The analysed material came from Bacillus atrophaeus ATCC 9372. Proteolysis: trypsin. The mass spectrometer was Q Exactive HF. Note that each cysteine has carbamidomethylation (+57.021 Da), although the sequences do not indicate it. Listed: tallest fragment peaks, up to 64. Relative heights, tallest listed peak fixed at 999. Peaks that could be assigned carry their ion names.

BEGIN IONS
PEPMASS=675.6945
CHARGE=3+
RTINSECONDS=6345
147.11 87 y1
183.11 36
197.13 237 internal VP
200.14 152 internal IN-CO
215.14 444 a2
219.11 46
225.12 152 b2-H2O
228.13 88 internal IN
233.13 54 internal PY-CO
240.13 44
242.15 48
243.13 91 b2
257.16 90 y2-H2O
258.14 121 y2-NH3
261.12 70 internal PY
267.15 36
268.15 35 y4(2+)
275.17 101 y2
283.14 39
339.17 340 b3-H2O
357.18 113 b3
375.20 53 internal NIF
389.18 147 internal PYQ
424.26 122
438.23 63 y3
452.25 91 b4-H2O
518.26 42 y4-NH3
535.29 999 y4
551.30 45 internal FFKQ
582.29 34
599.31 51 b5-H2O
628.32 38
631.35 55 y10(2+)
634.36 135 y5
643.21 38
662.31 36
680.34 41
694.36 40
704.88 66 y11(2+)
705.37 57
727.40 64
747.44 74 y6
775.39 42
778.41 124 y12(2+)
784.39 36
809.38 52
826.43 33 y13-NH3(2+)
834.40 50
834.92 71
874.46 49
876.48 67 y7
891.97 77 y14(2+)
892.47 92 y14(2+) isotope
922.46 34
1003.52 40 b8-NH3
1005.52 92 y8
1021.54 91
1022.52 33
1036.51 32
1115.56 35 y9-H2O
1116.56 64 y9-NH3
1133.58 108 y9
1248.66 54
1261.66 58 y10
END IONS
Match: EINIFFKQEELVPYQK
Confidence: almost certain, 99%
PTMs: none | Theoretical neutral mass: 2024.0619 Da | Mass error: -0.1 ppm | Matched intensity: 79% | Cleavages seen: 14 of 15 | Protein's organism: Bacillus atrophaeus